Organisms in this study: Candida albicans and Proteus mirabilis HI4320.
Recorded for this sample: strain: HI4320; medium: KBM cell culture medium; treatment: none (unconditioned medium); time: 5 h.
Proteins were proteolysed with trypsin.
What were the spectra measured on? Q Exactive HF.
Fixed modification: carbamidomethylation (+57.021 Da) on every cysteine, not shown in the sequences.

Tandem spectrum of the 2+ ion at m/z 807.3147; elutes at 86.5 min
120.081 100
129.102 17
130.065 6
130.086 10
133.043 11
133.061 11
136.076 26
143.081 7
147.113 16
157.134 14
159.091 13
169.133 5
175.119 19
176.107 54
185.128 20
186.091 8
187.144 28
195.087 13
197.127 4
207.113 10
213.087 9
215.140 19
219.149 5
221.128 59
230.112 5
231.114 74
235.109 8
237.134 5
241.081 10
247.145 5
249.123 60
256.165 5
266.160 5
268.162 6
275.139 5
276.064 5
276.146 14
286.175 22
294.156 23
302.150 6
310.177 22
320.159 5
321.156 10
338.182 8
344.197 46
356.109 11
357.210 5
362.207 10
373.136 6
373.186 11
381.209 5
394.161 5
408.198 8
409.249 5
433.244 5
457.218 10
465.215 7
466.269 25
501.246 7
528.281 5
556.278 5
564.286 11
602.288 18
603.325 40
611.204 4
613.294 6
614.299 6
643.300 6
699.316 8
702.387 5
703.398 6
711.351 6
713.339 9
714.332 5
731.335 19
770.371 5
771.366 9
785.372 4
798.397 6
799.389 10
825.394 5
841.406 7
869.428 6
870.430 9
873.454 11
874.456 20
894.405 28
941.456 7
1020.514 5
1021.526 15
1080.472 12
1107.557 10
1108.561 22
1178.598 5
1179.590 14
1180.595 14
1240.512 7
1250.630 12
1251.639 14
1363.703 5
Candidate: EEDCWYETYYR (0.90)
Explained intensity: 14%; Protein match: Conjugal transfer protein (PMIP19, B1VJ58); Organism: Proteus mirabilis; Observed mass: 1612.615 Da; Residues whose order the peaks leave open: E1-D3
Identified fragments:
ion	m/z
imm C(cam)	133.043
imm Y	136.076
imm W	159.091
y1	175.119
b2-H2O	241.081
y2-NH3	321.156
y2	338.182
b3-H2O	356.109
y3	501.246
y4	602.288
y5	731.335
y6	894.405
y7	1080.472
y8	1240.512